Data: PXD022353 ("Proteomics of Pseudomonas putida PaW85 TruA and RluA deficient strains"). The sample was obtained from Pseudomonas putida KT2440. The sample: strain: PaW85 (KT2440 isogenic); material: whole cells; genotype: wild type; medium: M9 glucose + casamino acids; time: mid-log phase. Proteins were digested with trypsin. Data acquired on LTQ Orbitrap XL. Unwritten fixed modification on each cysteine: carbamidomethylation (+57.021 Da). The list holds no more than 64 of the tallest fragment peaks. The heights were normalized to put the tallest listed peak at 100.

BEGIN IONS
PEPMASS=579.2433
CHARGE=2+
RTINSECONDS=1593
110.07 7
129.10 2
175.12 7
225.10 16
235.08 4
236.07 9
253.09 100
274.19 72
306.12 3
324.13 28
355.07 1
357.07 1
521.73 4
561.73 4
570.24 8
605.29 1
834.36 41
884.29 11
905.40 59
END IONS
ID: DHAGGDESDVR
Estimated confidence: 99%
Elemental formula: C44H68N16O21
Precursor error: -2.1 ppm
Explained intensity: 95%
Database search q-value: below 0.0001
Protein: Anti-sigma F factor antagonist (PP_4364, Q88ET9)
Residues: 67-77
Organism: Pseudomonas putida
Measured neutral mass: 1156.472 Da
Fragment annotation: b(2)+ 253.09 | y(2)+ 274.19 | y(9)+ 905.40 | y(8)+ 834.36 | b(3)+ 324.13 | a(2)+ 225.10 | b(9)+ 884.29 | p-H2O++ 570.24 | y(1)+ 175.12 | H immonium 110.07 | y(10)++ 521.73 | b(2)-H2O+ 235.08 | b(3)-H2O+ 306.12 | y(5)+ 605.29